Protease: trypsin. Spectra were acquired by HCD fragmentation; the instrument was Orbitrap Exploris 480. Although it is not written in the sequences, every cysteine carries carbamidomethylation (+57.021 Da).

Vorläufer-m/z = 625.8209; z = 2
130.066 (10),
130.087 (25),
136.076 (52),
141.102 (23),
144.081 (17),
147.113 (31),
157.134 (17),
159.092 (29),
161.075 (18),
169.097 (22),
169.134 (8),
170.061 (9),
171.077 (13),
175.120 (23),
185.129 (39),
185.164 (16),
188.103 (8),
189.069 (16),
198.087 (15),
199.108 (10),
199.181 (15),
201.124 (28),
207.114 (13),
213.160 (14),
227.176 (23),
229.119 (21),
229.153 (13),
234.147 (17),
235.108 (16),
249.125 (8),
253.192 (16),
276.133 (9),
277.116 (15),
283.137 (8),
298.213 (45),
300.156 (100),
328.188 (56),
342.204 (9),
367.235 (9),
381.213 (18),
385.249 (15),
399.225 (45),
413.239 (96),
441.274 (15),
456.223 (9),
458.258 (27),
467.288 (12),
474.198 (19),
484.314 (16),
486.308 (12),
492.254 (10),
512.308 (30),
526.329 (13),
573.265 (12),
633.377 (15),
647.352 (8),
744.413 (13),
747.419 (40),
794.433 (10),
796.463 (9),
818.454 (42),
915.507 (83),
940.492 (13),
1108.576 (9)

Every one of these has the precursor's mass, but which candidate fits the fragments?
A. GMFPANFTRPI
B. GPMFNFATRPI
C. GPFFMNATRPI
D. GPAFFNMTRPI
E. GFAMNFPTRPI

A.

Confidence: 0.99
Explained peaks: 915.51 = y(8) | 818.45 = y(7) | 747.42 = y(6) | 458.26 = y(8)++ | 161.08 = a(2) | 189.07 = b(2) | 633.38 = y(5) | 385.25 = y(3) | 229.15 = y(2) | 486.31 = y(4)